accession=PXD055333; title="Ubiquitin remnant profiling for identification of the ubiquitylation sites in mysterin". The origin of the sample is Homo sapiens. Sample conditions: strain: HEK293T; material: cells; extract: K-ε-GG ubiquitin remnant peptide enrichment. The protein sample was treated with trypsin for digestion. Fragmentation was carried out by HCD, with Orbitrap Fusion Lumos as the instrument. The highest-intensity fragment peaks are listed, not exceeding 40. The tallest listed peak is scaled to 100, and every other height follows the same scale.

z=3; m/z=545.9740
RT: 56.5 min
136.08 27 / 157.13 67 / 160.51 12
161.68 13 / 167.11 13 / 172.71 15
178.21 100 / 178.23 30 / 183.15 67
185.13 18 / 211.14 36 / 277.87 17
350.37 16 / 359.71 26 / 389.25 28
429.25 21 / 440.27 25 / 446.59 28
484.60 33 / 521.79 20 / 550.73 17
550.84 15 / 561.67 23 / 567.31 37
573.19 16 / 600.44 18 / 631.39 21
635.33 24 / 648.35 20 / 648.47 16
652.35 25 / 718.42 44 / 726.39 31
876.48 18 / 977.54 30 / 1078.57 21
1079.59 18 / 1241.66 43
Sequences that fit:
1) ALPIYTTSASK[GG]TIR (confident, 99%)
Modified residues: a diglycine remnant of ubiquitin on K11 | Formula: C72H122N20O23 | Mass error: +0.6 ppm | Matched intensity: 39% | From protein: Palmitoyltransferase ZDHHC20 (ZDHHC20, Q5W0Z9) | Observed mass: 1634.900 Da | Residues the ladder does not order: A1-L2, P3-I4, S8-A9, T12-R14
Assignments:
* 389.25 = y3
* 631.39 = y4
* 718.42 = y5
* 359.71 = y5²⁺
* 876.48 = y7
* 977.54 = y8
* 1078.57 = y9
* 1241.66 = y10
* 726.39 = y12²⁺
* 484.60 = y12³⁺
* 185.13 = b2
* 157.13 = a2
* 136.08 = imm. Y